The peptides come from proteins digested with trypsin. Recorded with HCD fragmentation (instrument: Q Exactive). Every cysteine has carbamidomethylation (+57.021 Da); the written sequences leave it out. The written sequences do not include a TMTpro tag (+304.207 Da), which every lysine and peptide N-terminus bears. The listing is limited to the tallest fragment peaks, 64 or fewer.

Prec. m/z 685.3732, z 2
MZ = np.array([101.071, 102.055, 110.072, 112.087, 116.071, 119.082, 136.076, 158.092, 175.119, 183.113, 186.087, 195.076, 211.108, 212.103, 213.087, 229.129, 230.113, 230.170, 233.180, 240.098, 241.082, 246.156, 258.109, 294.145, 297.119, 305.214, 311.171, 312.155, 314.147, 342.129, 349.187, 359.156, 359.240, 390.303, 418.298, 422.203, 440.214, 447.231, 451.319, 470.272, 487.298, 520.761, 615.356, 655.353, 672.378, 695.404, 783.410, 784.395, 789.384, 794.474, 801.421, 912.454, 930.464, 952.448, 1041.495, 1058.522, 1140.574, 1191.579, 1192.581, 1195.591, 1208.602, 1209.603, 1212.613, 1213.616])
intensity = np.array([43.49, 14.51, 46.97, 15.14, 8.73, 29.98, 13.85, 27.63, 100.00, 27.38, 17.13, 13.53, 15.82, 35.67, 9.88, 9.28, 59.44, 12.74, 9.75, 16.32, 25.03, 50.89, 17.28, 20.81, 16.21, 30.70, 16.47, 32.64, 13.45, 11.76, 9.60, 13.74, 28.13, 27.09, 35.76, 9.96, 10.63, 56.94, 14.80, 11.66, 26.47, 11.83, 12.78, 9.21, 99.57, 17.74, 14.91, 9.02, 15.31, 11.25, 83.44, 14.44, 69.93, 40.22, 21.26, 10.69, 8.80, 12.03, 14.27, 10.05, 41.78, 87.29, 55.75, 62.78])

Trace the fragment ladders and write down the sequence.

Precursor m/z 685.3732 at 2+ works out to 1368.732 Da neutral mass.

Series: y; read from: C-terminus; start: water plus a proton (19.018):
y1 175.119: +156.101 = R
y(n) 447.231: +272.112 = residues not identified by this step
y(n) 789.384: +342.153 = residues not identified by this step
y(n) 952.448: +163.064 = Y
Final y -> MH+: 417.29 = L/I with the terminal +304.21

Series: b; read from: N-terminus; start: a proton (1.007):
b1 418.298: +417.291 = L/I with the terminal +304.21
b(n) 695.404: +277.106 = maybe N + Y; order not shown
b(n) 794.474: +99.070 = V

b 695.404 plus y 789.384 differs from the neutral mass plus two protons by 114.04 = perhaps N, or G + G
b 794.474 plus y 447.231 differs from the neutral mass plus two protons by 129.04 = E

That gives LY{114.04}VE{272.112}R; these steps do not settle the rest. L = Leu or Ile.

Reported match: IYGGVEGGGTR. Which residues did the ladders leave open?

- GG: calculated 114.043, observed 114.04
- GGGT: calculated 272.112, observed 272.112
The whole peptide comes to 1368.732 Da, against 1368.732 measured.

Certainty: firm, 99%
Peak annotations:
m/z 102.055: immonium E
m/z 112.087: immonium R-NH3
m/z 136.076: immonium Y
m/z 158.092: y1-NH3
m/z 175.119: y1
m/z 305.214: tag ion
m/z 390.303: a1
m/z 418.298: b1
m/z 447.231: y5
m/z 695.404: b4
m/z 789.384: y9
m/z 794.474: b5
m/z 952.448: y10